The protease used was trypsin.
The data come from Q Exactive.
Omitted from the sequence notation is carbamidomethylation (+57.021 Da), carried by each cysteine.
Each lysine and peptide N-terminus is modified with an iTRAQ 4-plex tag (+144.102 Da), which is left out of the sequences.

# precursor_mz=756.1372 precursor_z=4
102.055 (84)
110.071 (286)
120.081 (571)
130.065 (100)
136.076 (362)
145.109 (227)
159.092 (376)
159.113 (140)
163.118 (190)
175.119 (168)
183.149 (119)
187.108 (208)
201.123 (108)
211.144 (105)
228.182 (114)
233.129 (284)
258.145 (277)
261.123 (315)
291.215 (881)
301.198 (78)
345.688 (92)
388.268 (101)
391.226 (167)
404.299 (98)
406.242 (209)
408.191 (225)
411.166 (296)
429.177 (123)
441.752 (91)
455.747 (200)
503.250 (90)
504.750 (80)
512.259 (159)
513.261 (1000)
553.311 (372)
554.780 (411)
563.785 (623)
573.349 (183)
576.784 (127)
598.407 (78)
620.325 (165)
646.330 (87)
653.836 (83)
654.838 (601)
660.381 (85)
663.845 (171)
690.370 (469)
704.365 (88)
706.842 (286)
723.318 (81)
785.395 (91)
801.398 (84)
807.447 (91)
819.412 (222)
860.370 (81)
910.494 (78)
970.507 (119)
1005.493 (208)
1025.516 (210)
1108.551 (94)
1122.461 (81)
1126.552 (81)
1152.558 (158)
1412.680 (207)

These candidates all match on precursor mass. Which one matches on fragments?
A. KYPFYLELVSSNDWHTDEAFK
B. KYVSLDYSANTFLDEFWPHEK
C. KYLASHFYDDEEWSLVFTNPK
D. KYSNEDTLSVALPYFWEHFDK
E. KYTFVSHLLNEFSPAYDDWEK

KYSNEDTLSVALPYFWEHFDK, labeled D.

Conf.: 0.99
Fragment assignments:
imm(E)	102.055
imm(H)	110.071
imm(F)	120.081
imm(Y)	136.076
tag ion	145.109
imm(W)	159.092
int. SV-28	159.113
int. LP-28	183.149
int. SV	187.108
int. LS	201.123
int. LP	211.144
int. PY-28	233.129
int. SVA	258.145
int. PY	261.123
y1	291.215
y4(2+)	345.688
b4(2+)	391.226
y2	406.242
int. PYF	408.191
b5(2+)	455.747
y6(2+)	503.250
b6-17(2+)	504.750
b6(2+)	513.261
y3	553.311
b7-18(2+)	554.780
b7(2+)	563.785
y7(2+)	576.784
b8(2+)	620.325
b9-18(2+)	654.838
b9(2+)	663.845
y4	690.370
b10-18(2+)	704.365
y9(2+)	706.842
int. PYFWE	723.318
y5-18	801.398
y5	819.412
int. PYFWEH	860.370
b5	910.494
y6	1005.493
b6	1025.516
b7-18	1108.551
y7	1152.558
y9	1412.680